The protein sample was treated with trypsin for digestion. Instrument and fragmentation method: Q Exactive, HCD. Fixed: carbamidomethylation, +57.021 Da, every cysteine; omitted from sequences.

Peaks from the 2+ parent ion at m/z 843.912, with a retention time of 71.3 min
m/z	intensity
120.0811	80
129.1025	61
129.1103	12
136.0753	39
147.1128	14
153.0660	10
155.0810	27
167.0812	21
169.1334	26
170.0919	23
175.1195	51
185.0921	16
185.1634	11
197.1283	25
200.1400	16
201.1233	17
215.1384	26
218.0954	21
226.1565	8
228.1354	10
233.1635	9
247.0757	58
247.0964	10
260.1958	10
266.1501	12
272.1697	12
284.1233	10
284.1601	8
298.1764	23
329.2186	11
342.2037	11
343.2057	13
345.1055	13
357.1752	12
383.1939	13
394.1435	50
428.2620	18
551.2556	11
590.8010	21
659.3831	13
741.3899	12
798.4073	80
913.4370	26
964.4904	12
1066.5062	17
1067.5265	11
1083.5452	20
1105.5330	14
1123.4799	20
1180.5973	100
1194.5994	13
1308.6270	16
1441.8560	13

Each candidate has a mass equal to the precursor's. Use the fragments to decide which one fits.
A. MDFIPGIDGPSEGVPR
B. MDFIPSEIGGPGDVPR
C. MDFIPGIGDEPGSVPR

Which one? A, MDFIPGIDGPSEGVPR. In terms of matched b and y ions, the counts are 11 for A, 7 for B and 9 for C.

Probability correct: 99%
What each peak is: 120.0811 [F immonium], 155.0810 [internal PG], 167.0812 [internal PS-H2O], 169.1334 [internal VP-CO], 175.1195 [y1], 185.0921 [internal PS], 197.1283 [internal VP], 247.0757 [b2], 272.1697 [y2], 383.1939 [internal PGID], 394.1435 [b3], 428.2620 [y4], 590.8010 [y12^2], 741.3899 [y7], 798.4073 [y8], 913.4370 [y9], 1083.5452 [y11], 1180.5973 [y12]